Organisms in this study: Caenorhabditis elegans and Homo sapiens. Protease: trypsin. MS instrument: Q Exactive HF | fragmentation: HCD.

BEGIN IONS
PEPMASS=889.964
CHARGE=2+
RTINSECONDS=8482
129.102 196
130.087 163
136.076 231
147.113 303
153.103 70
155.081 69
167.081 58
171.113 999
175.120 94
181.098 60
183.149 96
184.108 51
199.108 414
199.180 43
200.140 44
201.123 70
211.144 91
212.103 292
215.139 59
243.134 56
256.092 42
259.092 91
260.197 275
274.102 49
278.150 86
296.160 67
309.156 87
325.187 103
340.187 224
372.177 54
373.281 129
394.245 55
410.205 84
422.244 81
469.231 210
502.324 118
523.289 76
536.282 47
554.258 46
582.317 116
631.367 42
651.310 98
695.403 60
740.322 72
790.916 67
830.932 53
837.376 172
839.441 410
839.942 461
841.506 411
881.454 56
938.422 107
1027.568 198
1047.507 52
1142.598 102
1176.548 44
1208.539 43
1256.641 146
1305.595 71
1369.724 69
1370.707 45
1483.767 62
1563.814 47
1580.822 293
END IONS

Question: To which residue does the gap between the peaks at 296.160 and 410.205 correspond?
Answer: Subtraction gives 114.045, which matches the residue mass of asparagine (N) (114.043).

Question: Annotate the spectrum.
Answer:
* 147.113 = y_1 +K
* 260.197 = y_2 +L
* 373.281 = y_3 +L
* 502.324 = y_4 +E
* 631.367 = y_5 +E
* 841.506 = y_7 +PL
* 1027.568 = y_9 +GE
* 1142.598 = y_10 +D
* 1256.641 = y_11 +N
* 1369.724 = y_12 +L
* 1483.767 = y_13 +N
* 1580.822 = y_14 +P
* 790.916 = y_14 2+
* 839.441 = y_15 2+ +P
* 199.108 = b_2 +TP
* 296.160 = b_3 +P
* 410.205 = b_4 +N
* 523.289 = b_5 +L
* 938.422 = b_9
* 129.102 = y_1-H2O
* 130.087 = y_1-NH3
* 830.932 = y_15-NH3 2+
* 181.098 = b_2-H2O
* 278.150 = b_3-H2O
* 171.113 = a_2
* 881.454 = parent-NH3 2+
* 183.149 = internal PL-CO
* 184.108 = internal PN-CO
* 211.144 = internal PL
* 212.103 = internal PN
* 215.139 = internal LE-CO
* 243.134 = internal LE
* 259.092 = internal EE
* 309.156 = internal PPN
* 325.187 = internal PNL
* 340.187 = internal EPL
* 372.177 = internal LEE
* 422.244 = internal PPNL
* 469.231 = internal EPLE
* 536.282 = internal PPNLN
* 554.258 = internal PNLND
* 582.317 = internal PLEEL
* 651.310 = internal PPNLND
* 695.403 = internal PLEELL
* 839.942 = y_15 2+ 13C

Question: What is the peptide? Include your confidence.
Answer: TPPNLNDGEPLEELLK - secure

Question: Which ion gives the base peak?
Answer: Ion a_2 is the peak at m/z 171.113: the first 2 residues (TP), charge 1+, minus CO.

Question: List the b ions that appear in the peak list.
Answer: b2, b3, b4, b5 and b9.